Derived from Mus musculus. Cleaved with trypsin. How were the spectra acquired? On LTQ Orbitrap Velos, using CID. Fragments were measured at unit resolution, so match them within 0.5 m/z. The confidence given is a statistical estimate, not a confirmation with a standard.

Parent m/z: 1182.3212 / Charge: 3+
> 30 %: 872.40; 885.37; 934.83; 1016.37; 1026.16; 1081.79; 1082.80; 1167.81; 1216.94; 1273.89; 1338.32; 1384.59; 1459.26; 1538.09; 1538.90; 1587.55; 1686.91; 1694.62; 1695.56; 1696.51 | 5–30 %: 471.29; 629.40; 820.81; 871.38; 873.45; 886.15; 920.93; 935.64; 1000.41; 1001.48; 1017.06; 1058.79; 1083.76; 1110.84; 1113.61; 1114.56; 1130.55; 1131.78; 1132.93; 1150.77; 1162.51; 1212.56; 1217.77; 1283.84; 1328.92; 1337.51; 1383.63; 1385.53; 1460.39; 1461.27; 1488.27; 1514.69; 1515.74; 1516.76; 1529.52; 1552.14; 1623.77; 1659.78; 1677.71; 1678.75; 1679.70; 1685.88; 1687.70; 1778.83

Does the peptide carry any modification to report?
Yes, the following: a TMT 6/10/11-plex tag on the N-terminus, a TMT 6/10/11-plex tag on K5 and a TMT 6/10/11-plex tag on K9.

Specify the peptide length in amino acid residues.
A total of 27 residues.

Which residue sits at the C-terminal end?
The residue is arginine (R).

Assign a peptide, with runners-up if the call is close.
[TMT6plex]-AGIPK[TMT6plex]EEVK[TMT6plex]EVYMGNVIQGGEGQAPTR
Conf.: 99%
Next best: nothing close

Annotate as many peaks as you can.
629.40 y6+
872.40 y9+
1000.41 y10+
1113.61 y11+
1212.56 y12+
1383.63 y14+
1514.69 y15+
1677.71 y16+
1538.09 y24++
471.29 b3+
820.81 b9++
885.37 b10++
934.83 b11++
1016.37 b12++
1081.79 b13++
1216.94 b16++
1337.51 b18++
1459.26 b21++
1685.88 b26++
873.45 y9+ isotope
1001.48 y10+ isotope

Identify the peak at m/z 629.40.
The m/z 629.40 peak is y6+, meaning the last 6 residues (GQAPTR), charge 1+.

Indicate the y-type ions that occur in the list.
y6, y9, y10, y11, y12, y14, y15, y16 and y24.

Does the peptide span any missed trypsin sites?
2 skipped, after K5 and K9.

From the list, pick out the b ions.
b3, b9, b10, b11, b12, b13, b16, b18, b21 and b26.